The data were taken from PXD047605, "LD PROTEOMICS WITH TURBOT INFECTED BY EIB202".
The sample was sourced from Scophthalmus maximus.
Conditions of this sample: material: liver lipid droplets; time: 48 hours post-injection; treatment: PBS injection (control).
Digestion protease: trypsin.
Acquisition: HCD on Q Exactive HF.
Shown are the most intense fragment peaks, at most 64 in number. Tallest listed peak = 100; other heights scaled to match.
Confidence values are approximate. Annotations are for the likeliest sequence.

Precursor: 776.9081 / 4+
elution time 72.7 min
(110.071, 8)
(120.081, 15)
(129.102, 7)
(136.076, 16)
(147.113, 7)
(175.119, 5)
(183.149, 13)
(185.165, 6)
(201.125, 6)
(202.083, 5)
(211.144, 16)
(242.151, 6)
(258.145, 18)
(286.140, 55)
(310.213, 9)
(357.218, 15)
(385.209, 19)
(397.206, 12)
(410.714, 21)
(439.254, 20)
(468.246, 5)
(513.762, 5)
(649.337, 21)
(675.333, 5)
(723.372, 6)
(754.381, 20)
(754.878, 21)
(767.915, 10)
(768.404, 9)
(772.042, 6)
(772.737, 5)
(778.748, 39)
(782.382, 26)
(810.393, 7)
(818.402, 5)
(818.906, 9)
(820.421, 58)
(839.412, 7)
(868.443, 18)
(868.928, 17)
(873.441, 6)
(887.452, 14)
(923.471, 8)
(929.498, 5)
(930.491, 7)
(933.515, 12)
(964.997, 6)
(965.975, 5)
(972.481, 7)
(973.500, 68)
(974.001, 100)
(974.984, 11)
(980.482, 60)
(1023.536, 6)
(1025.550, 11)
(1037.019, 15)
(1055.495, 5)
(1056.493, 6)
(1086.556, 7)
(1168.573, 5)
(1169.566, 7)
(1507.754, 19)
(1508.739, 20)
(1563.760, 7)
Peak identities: 147.113 -> y1 +K; 723.372 -> y7; 820.421 -> y8 +P; 410.714 -> y8++; 933.515 -> y9 +L; 930.491 -> y27+++; 1563.760 -> b15; 782.382 -> b15++; 887.452 -> b17++ +PI; 980.482 -> b19++ +AD; 1037.019 -> b20++ +I; 1086.556 -> b21++ +V; 129.102 -> y1-H2O; 258.145 -> y2-H2O; 873.441 -> b8-NH3; 310.213 -> internal VLP; 397.206 -> internal PIAD; 110.071 -> immonium H; 120.081 -> immonium F; 136.076 -> immonium Y
Best match: DSLIIYQGHHGDVGAPIADIVLPGAAFTEK
Confidence: 90%
Modifications: none
Formula: C141H218N36O43
Theoretical neutral mass: 3103.5978 Da
Precursor error: +1.8 ppm
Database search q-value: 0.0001